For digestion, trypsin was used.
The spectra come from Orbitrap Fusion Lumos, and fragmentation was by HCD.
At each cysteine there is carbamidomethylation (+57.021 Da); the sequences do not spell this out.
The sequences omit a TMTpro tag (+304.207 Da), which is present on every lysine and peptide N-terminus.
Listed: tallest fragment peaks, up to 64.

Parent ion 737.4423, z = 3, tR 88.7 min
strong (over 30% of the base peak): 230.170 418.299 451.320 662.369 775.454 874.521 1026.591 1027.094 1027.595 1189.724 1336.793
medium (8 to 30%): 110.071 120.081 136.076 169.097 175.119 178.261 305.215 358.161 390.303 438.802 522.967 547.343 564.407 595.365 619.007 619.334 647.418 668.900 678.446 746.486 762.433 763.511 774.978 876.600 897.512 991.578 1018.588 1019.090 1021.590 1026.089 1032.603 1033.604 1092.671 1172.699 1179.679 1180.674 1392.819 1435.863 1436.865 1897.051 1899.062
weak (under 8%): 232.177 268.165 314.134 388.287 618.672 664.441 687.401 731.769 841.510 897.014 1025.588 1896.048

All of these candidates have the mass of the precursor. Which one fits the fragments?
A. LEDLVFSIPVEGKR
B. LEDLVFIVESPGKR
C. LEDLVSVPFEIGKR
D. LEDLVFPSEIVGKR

D
b and y ions matched in the spectrum: 16 for A, 16 for B, 13 for C and 19 for D.

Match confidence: almost certain
Identified fragments:
- y(1)+, 175.119
- y(3)+, 664.441
- y(4)+, 763.511
- y(5)+, 876.600
- y(5)++, 438.802
- y(7)+, 1092.671
- y(8)+, 1189.724
- y(8)++, 595.365
- y(9)+, 1336.793
- y(9)++, 668.900
- y(10)+, 1435.863
- y(11)++, 774.978
- y(13)++, 897.014
- b(1)+, 418.299
- b(2)+, 547.343
- b(3)+, 662.369
- b(4)+, 775.454
- b(5)+, 874.521
- b(6)+, 1021.590
- y(3)-NH3+, 647.418
- y(4)-NH3+, 746.486
- y(8)-NH3+, 1172.699
- a(1)+, 390.303
- precursor-NH3+++, 731.769
- internal PSE, 314.134
- internal EDL, 358.161
- imm(F), 120.081
- intact tag, 305.215
- y(13)++ isotope, 897.512
- y(10)+ isotope, 1436.865